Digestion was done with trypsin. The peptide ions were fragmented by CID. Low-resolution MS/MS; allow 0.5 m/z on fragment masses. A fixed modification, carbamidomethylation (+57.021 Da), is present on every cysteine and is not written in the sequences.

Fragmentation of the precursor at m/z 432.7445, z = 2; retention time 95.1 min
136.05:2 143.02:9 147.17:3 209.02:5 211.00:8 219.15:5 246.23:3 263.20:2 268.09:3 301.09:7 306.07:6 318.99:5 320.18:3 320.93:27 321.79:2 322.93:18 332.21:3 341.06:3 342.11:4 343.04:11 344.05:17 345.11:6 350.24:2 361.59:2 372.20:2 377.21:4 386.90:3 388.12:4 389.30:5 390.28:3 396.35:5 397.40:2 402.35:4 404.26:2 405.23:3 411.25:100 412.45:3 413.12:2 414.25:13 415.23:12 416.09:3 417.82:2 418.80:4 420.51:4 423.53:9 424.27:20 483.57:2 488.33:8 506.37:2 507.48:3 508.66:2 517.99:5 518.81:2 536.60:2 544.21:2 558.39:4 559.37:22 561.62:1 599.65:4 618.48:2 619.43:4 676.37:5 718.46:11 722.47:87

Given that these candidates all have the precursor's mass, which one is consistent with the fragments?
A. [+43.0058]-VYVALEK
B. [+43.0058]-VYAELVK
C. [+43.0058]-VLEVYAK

Choose B, [+43.0058]-VYAELVK.

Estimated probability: 90%
Assigned peaks:
y1: 147.17
y2: 246.23
y5: 559.37
y6: 722.47
b1: 143.02
b2: 306.07
b3: 377.21
b5: 619.43
b6: 718.46
parent-H2O^2: 423.53
imm. Y: 136.05